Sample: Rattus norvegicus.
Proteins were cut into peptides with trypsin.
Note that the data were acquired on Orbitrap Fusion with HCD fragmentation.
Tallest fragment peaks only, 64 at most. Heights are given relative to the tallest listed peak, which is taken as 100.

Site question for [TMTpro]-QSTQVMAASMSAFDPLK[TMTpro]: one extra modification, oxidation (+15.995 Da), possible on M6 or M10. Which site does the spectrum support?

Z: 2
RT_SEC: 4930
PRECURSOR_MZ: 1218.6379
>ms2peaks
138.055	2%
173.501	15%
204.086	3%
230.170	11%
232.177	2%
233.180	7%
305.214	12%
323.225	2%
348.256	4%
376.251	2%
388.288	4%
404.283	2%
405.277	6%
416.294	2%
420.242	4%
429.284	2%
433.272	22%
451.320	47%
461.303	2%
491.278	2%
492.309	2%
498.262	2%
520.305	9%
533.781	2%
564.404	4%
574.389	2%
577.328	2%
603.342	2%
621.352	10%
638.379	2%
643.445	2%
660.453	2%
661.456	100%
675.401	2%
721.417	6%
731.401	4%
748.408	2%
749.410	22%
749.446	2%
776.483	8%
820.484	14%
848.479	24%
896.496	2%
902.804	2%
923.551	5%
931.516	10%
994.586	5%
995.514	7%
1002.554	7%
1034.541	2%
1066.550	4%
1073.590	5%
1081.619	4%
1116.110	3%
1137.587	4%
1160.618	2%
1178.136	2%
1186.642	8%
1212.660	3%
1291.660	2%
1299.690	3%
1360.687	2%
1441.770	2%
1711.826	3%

site: M6 | peptide: [TMTpro]-QSTQVM[Oxidation]AASMSAFDPLK[TMTpro]. ion(s): b6 at 995.514, b7 at 1066.550 and b8 at 1137.587 | fits: M6 | does not fit: M10.

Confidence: 0.99
Fragment matches: 305.214 is tag ion | 405.277 is a1 | 433.272 is b1 | 451.320 is y1 | 492.309 is a2 | 520.305 is b2 | 564.404 is y2 | 603.342 is b3-H2O | 621.352 is b3 | 643.445 is y3-H2O | 661.456 is y3 | 721.417 is a4 | 731.401 is b4-H2O | 749.410 is b4 | 776.483 is y4 | 820.484 is a5 | 848.479 is b5 | 923.551 is y5 | 931.516 is b6-CH4SO | 994.586 is y6 | 995.514 is b6 | 1002.554 is b7-CH4SO | 1066.550 is b7 | 1073.590 is b8-CH4SO | 1081.619 is y7 | 1137.587 is b8 | 1160.618 is b9-CH4SO | 1186.642 is p-CH4SO^2 | 1212.660 is y8 | 1291.660 is b10-CH4SO | 1299.690 is y9 | 1441.770 is y11 | 1711.826 is b14-CH4SO